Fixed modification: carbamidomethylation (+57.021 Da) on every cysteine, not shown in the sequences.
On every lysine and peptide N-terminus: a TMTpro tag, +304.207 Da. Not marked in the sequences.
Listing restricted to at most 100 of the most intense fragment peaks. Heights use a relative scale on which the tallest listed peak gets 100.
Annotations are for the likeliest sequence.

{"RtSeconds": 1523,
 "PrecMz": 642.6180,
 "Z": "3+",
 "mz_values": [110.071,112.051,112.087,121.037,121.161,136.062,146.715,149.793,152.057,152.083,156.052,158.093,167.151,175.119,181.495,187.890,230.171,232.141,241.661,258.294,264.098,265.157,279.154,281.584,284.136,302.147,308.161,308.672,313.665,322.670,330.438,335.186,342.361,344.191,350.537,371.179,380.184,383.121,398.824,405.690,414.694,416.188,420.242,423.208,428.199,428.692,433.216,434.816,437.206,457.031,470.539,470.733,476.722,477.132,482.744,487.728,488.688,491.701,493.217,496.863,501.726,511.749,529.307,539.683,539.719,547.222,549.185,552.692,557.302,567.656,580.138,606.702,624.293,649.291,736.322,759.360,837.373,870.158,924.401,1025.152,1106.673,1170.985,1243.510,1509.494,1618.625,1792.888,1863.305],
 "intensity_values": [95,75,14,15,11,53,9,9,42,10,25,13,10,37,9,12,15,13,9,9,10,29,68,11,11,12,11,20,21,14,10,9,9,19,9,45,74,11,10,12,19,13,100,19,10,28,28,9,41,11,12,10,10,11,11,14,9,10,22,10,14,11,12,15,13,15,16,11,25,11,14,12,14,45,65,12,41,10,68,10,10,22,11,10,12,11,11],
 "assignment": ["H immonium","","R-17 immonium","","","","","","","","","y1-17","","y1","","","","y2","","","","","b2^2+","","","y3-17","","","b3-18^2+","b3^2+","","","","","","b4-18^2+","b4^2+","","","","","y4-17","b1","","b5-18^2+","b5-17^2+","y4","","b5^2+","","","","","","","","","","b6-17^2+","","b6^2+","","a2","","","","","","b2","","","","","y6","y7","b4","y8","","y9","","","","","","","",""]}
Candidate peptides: {"DHSDNESTSSENSGR": 0.99}
Modified residues: only the fixed ones
Chemical formula: C67[13C]7H117N23[15N]2O35
Error: +0.1 ppm
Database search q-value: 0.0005
Protein match: Histone demethylase UTY (UTY, O14607)
Residues: 1006-1020
Species: Homo sapiens

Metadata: Organism of origin: Homo sapiens. Digestion: trypsin. Measured on Orbitrap Exploris 480 (HCD).